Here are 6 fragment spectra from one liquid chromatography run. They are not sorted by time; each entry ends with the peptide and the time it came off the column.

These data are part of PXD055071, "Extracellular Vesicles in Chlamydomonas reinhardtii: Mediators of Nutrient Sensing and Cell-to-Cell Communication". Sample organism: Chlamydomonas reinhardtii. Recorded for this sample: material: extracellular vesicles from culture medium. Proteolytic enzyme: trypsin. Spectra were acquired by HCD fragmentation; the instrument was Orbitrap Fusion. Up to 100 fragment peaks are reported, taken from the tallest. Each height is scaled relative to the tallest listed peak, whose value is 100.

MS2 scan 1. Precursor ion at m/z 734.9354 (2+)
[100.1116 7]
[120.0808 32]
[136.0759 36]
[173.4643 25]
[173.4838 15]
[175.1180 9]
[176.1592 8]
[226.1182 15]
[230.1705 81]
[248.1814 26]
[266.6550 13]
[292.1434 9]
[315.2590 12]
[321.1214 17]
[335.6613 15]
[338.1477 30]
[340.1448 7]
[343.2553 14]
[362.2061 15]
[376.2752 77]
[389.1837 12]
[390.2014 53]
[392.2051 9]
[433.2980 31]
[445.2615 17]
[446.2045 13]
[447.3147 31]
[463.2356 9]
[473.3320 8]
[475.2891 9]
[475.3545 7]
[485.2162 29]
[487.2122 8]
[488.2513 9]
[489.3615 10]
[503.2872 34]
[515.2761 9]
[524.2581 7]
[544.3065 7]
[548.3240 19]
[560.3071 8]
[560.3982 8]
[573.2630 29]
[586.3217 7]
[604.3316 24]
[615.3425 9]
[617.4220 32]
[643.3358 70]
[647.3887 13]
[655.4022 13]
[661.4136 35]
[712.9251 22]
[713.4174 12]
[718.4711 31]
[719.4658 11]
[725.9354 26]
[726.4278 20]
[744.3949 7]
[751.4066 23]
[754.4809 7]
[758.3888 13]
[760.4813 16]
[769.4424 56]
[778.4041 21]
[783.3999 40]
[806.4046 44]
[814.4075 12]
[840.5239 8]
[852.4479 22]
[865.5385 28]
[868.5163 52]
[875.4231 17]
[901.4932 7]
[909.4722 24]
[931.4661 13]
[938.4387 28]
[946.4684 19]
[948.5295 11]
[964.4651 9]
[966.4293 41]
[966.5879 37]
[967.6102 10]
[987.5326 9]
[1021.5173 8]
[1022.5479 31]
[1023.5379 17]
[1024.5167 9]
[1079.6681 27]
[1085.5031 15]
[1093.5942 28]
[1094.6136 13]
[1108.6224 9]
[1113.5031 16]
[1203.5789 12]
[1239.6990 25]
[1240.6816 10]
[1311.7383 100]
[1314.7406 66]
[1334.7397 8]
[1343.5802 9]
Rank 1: [+229.1629]-C[+57.0215]ITFTGIAK[+229.1629] (confidence 99%)
What each peak is: imm. F at 120.0808, whole tag at 230.1705, a_1 at 362.2061, y_1 at 376.2752, b_1 at 390.2014, y_2 at 447.3147, a_2 at 475.2891, b_2 at 503.2872, y_3 at 560.3982, b_3-H2O at 586.3217, b_3 at 604.3316, y_4 at 617.4220, y_5 at 718.4711, parent-H2O^2 at 725.9354, parent-NH3^2 at 726.4278, b_4 at 751.4066, b_5 at 852.4479, y_6 at 865.5385, b_6 at 909.4722, y_7 at 966.5879, b_7 at 1022.5479, y_8 at 1079.6681, b_8 at 1093.5942
Retention time: 26.7 min

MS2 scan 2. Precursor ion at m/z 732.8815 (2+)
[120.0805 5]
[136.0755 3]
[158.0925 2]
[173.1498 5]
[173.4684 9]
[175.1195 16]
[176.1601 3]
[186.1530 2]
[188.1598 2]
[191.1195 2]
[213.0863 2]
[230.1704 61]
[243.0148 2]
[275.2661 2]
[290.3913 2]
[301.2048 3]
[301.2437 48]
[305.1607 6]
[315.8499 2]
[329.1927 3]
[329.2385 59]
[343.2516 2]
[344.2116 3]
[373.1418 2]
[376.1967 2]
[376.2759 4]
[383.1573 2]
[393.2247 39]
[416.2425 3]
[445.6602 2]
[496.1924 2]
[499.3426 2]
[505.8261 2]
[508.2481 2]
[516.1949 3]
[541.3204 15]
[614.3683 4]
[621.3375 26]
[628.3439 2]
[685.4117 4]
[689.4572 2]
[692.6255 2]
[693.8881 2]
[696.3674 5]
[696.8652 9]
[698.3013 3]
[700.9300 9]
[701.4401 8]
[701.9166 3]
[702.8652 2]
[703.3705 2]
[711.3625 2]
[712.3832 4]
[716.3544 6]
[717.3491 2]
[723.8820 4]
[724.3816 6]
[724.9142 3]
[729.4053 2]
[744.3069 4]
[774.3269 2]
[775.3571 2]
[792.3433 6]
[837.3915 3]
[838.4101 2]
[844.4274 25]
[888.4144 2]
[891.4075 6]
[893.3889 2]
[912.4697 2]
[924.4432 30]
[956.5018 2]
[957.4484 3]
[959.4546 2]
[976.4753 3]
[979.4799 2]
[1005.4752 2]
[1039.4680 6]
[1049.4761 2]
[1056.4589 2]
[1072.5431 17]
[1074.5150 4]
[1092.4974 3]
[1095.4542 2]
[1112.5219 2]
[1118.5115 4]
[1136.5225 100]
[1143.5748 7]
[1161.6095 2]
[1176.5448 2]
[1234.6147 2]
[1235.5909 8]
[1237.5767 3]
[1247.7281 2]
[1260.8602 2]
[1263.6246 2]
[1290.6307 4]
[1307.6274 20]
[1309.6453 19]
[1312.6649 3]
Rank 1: [+229.1629]-VPDSTDIDAFR (confidence 99%)
What each peak is: imm. F at 120.0805, y_1-NH3 at 158.0925, y_1 at 175.1195, internal PD at 213.0863, whole tag at 230.1704, a_1 at 301.2437, y_2-NH3 at 305.1607, b_1 at 329.2385, y_3-NH3 at 376.1967, y_3 at 393.2247, y_4 at 508.2481, internal PDSTD at 516.1949, b_3 at 541.3204, y_5 at 621.3375, b_4 at 628.3439, parent-H2O^2 at 723.8820, parent-H2O^2 M+1 at 724.3816, b_5 at 729.4053, b_6 at 844.4274, y_8 at 924.4432, y_9 at 1039.4680, b_8 at 1072.5431, y_10-H2O at 1118.5115, y_10 at 1136.5225, b_9 at 1143.5748, b_10 at 1290.6307
Retention time: 22.0 min

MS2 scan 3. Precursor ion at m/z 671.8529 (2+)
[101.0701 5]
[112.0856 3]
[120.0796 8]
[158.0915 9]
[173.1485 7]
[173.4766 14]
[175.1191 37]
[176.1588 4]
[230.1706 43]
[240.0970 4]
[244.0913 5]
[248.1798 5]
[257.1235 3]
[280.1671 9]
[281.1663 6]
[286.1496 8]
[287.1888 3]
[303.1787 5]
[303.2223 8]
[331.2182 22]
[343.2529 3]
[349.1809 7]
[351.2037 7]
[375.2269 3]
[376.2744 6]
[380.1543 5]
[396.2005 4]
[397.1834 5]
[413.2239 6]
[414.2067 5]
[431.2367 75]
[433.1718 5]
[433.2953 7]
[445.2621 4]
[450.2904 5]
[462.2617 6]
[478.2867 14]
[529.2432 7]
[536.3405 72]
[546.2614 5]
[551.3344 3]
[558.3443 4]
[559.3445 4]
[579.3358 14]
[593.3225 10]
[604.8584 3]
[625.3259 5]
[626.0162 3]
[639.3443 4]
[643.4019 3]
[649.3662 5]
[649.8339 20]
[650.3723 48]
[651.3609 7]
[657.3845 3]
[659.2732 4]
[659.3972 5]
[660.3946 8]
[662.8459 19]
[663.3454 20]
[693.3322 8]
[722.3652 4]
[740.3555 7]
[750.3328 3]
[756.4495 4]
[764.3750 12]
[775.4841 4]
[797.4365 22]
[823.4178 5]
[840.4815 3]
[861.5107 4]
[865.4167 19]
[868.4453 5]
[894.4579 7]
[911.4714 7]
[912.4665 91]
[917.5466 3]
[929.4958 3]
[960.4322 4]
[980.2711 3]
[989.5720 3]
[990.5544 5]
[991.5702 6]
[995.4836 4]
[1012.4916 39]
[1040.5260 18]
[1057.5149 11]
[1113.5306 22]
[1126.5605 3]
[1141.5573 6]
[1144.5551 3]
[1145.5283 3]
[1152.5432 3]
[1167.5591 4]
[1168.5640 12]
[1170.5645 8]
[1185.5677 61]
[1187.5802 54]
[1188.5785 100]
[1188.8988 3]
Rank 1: [+229.1629]-TFTAFDQQR (confidence 99%)
What each peak is: imm. Q at 101.0701, imm. R-NH3 at 112.0856, imm. F at 120.0796, y_1-NH3 at 158.0915, y_1 at 175.1191, whole tag at 230.1706, internal DQ at 244.0913, internal QQ at 257.1235, y_2-NH3 at 286.1496, y_2 at 303.1787, a_1 at 303.2223, b_1 at 331.2182, y_3-H2O at 413.2239, y_3-NH3 at 414.2067, y_3 at 431.2367, a_2 at 450.2904, b_2 at 478.2867, y_4 at 546.2614, a_3 at 551.3344, b_3 at 579.3358, b_4 at 650.3723, parent-H2O^2 at 662.8459, parent-NH3^2 at 663.3454, y_5 at 693.3322, y_6 at 764.3750, b_5 at 797.4365, y_7 at 865.4167, b_6-H2O at 894.4579, b_6 at 912.4665, y_8 at 1012.4916, b_7 at 1040.5260
Retention time: 18.2 min

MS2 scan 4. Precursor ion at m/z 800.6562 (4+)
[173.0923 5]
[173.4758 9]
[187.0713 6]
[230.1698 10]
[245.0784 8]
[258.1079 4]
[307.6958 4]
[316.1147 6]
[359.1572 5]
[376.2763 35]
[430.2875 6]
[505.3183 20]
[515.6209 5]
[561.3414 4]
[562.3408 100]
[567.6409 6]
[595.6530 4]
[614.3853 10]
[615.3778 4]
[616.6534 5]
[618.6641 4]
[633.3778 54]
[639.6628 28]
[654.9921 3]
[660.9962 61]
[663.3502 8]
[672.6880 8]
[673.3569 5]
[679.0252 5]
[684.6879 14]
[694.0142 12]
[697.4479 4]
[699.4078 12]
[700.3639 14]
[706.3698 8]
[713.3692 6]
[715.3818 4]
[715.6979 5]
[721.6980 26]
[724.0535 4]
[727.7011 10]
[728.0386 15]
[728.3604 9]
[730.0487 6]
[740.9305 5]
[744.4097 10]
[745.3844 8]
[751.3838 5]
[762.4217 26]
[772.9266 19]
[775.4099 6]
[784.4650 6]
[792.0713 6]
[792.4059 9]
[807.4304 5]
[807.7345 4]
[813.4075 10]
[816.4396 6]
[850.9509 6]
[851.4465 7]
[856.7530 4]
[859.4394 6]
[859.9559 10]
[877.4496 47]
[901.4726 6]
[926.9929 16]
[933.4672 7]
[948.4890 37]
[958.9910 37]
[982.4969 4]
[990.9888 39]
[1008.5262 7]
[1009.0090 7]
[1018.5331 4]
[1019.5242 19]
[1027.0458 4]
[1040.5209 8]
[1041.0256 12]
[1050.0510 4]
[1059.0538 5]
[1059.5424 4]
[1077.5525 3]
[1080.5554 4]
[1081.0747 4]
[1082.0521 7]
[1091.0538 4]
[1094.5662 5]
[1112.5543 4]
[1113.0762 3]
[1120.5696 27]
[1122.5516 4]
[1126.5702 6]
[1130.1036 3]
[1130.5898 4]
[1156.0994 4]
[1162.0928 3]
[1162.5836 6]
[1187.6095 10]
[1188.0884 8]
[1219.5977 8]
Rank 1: [+229.1629]-RLDRPGATTSLM[+15.9949]SSM[+15.9949]DVTAADEAGEK[+229.1629] (confidence 99%)
What each peak is: internal AT at 173.0923, internal AD at 187.0713, whole tag at 230.1698, internal DE at 245.0784, internal AAD at 258.1079, b_3^2 at 307.6958, internal ADE at 316.1147, internal TAAD at 359.1572, y_1 at 376.2763, y_2 at 505.3183, b_12^3 at 515.6209, y_3 at 562.3408, b_3 at 614.3853, y_4 at 633.3778, b_16^3 at 660.9962, b_17^3 at 694.0142, b_11^2 at 699.4078, b_18^3 at 727.7011, b_18^3 M+1 at 728.0386, y_5-H2O at 744.4097, b_19^3 at 751.3838, y_5 at 762.4217, b_12^2 at 772.9266, b_13-H2O^2 at 807.4304, b_21^3 at 813.4075, b_13^2 at 816.4396, b_14-H2O^2 at 850.9509, b_14-NH3^2 at 851.4465, y_6-H2O at 859.4394, b_14^2 at 859.9559, y_6 at 877.4496, b_15^2 at 933.4672, y_7 at 948.4890, b_16^2 at 990.9888, y_8 at 1019.5242, b_17^2 at 1040.5209, b_17^2 M+1 at 1041.0256, b_18-H2O^2 at 1082.0521, b_18^2 at 1091.0538, y_9 at 1120.5696, b_19^2 at 1126.5702, b_20^2 at 1162.0928, b_21^2 at 1219.5977
Retention time: 15.3 min

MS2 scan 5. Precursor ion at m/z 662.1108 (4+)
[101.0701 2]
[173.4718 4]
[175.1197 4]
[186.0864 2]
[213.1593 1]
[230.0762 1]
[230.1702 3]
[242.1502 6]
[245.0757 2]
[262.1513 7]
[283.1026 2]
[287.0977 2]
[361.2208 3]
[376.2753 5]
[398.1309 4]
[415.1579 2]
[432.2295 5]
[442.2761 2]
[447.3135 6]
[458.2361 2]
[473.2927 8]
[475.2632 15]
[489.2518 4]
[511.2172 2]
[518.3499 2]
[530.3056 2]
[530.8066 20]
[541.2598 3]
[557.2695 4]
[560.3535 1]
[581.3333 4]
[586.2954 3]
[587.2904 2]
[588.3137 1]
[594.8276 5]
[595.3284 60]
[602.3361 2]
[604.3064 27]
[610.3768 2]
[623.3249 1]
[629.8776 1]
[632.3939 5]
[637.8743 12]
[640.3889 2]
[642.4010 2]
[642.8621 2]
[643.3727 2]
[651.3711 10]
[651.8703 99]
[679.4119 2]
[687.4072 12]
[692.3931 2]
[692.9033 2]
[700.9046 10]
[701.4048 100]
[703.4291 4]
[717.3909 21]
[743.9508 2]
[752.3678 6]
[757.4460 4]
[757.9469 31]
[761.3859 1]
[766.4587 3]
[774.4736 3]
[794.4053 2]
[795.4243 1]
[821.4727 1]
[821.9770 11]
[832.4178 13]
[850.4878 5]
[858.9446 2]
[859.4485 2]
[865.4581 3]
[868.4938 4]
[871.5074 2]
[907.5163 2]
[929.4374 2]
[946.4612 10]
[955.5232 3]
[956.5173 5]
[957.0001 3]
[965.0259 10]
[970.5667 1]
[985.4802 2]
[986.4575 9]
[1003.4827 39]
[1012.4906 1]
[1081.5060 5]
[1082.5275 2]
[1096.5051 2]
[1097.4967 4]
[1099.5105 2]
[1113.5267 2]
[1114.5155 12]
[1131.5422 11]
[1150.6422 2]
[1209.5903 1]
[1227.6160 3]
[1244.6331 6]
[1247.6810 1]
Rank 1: [+229.1629]-SDGVK[+229.1629]DELVLQGNDLENVSR (confidence 99%)
What each peak is: imm. Q at 101.0701, y_1 at 175.1197, internal QG at 186.0864, internal LV at 213.1593, internal ND at 230.0762, whole tag at 230.1702, internal LQ at 242.1502, internal DE at 245.0757, y_2 at 262.1513, internal GND at 287.0977, y_3 at 361.2208, internal QGND at 415.1579, b_2 at 432.2295, y_4-NH3 at 458.2361, b_5^2 at 473.2927, y_4 at 475.2632, b_3 at 489.2518, b_6^2 at 530.8066, y_10-H2O^2 at 557.2695, y_5-H2O at 586.2954, b_7^2 at 595.3284, internal K[+229.1629]DE at 602.3361, y_5 at 604.3064, b_8-H2O^2 at 642.8621, b_8^2 at 651.8703, b_9-H2O^2 at 692.3931, b_9^2 at 701.4048, y_6 at 717.3909, b_10^2 at 757.9469, b_11^2 at 821.9770, y_7 at 832.4178, b_12^2 at 850.4878, b_13^2 at 907.5163, y_8-NH3 at 929.4374, y_8 at 946.4612, b_14-NH3^2 at 956.5173, b_14^2 at 965.0259, y_9-H2O at 985.4802, y_9-NH3 at 986.4575, y_9 at 1003.4827, y_10-H2O at 1113.5267, y_10-NH3 at 1114.5155, y_10 at 1131.5422, y_11 at 1244.6331
Retention time: 25.0 min

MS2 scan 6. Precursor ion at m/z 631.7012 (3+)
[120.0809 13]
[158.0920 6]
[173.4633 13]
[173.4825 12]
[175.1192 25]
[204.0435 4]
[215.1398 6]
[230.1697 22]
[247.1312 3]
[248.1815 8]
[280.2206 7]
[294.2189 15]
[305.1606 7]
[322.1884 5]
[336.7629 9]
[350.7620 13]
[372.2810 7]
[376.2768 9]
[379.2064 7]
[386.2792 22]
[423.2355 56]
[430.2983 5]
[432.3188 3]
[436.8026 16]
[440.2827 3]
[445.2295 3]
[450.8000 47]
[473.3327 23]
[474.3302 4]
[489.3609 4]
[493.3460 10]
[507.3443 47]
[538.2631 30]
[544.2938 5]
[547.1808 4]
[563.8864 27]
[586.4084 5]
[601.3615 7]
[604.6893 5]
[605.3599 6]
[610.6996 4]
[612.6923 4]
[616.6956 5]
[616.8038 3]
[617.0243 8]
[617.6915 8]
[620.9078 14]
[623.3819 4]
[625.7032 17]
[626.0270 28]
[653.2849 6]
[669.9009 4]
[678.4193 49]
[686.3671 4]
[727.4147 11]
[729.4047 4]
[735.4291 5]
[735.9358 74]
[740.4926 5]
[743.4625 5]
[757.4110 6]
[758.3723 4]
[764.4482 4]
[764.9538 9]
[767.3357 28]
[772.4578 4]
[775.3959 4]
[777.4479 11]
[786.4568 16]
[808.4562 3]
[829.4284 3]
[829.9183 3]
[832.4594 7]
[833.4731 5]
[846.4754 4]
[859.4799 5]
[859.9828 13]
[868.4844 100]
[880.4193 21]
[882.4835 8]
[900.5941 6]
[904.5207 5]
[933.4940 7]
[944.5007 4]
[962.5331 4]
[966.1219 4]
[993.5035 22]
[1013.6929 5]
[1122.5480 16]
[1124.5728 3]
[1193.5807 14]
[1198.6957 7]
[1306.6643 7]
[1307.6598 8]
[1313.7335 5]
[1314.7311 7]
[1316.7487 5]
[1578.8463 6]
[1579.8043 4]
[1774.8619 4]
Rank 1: [+229.1629]-K[+229.1629]LAELLNDDTFR (confidence 99%)
What each peak is: imm. F at 120.0809, y_1-NH3 at 158.0920, y_1 at 175.1192, whole tag at 230.1697, b_1^2 at 294.2189, y_2-NH3 at 305.1606, y_2 at 322.1884, b_2^2 at 350.7620, b_3^2 at 386.2792, y_3 at 423.2355, b_4^2 at 450.8000, b_5^2 at 507.3443, y_4 at 538.2631, b_6^2 at 563.8864, b_7^2 at 620.9078, parent-H2O^3 at 625.7032, parent-NH3^3 at 626.0270, y_5 at 653.2849, b_8-NH3^2 at 669.9009, b_8^2 at 678.4193, b_9-NH3^2 at 727.4147, b_9^2 at 735.9358, y_6 at 767.3357, b_10-H2O^2 at 777.4479, b_10^2 at 786.4568, b_11^2 at 859.9828, y_7 at 880.4193, b_4 at 900.5941, y_8 at 993.5035, y_9 at 1122.5480, y_10 at 1193.5807, y_11 at 1306.6643, y_11 M+1 at 1307.6598
Retention time: 30.3 min